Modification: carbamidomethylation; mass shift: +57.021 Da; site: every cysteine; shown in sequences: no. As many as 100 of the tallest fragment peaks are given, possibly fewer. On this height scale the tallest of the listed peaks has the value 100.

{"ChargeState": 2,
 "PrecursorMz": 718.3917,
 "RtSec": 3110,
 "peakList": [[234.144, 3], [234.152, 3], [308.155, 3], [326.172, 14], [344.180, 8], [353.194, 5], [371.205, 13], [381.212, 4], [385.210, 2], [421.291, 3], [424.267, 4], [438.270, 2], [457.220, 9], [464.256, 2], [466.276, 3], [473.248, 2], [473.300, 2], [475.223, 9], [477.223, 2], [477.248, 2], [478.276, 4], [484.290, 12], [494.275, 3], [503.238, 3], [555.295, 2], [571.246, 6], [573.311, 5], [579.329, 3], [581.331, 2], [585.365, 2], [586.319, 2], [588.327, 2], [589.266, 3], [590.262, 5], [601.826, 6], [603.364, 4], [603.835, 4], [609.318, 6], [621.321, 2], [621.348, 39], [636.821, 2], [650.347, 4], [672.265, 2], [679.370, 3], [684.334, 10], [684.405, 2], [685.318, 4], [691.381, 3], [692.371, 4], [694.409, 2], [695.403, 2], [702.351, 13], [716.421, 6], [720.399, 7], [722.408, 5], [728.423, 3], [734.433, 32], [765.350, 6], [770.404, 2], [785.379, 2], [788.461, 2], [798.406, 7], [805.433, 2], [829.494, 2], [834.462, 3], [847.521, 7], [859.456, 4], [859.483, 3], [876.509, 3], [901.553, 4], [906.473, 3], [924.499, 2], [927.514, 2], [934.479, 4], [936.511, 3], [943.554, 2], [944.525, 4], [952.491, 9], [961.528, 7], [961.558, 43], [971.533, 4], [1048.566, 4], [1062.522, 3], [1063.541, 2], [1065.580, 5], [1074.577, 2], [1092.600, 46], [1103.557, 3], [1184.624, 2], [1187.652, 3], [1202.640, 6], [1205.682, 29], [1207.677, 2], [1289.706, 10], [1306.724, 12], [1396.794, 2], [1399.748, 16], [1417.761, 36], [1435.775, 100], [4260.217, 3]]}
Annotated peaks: y2 +SK (234.14), y3 +H (371.21), y4 +L (484.29), y5 +H (621.35), y6 +L (734.43), y7 +L (847.52), y7(2+) (424.27), y8 +N (961.56), y9 +M (1092.60), y10 +L (1205.68), y11 +T (1306.72), b3 +ETL (344.18), b4 +M (475.22), b5 +N (589.27), b6 +L (702.35), b8 +LH (952.49), b9 +L (1065.58), b10 +H (1202.64), b10(2+) (601.83), y3-H2O (353.19), y4-H2O (466.28), y6-H2O (716.42), y7-H2O (829.49), y8-H2O (943.55), y8-NH3 (944.53), y9-H2O (1074.58), y11-NH3 (1289.71), b3-H2O (326.17), b4-H2O (457.22), b5-H2O (571.25), b6-H2O (684.33), b6-NH3 (685.32), b7-NH3 (798.41), b8-H2O (934.48), b9-NH3 (1048.57), b10-H2O (1184.62), b11-NH3(2+) (636.82), a8 (924.50), precursor (1435.78), internal NLLH (478.28)
Top hit: ETLMNLLHLHSK
How sure: high
Formula: C63H106N18O18S | Precursor error: +2.5 ppm | Share of listed intensity explained: 69% | Bonds covered: 10 of 11 | Precursor neutral mass: 1434.769 Da

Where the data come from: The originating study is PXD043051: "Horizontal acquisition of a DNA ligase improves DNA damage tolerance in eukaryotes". The biological material was derived from Adineta vaga. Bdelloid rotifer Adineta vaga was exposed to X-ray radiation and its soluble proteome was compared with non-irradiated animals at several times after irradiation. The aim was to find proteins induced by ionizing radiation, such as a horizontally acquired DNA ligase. Sample conditions: material: whole animal soluble protein extract. The proteins were cleaved with trypsin. Mass spectrometer used: timsTOF Pro.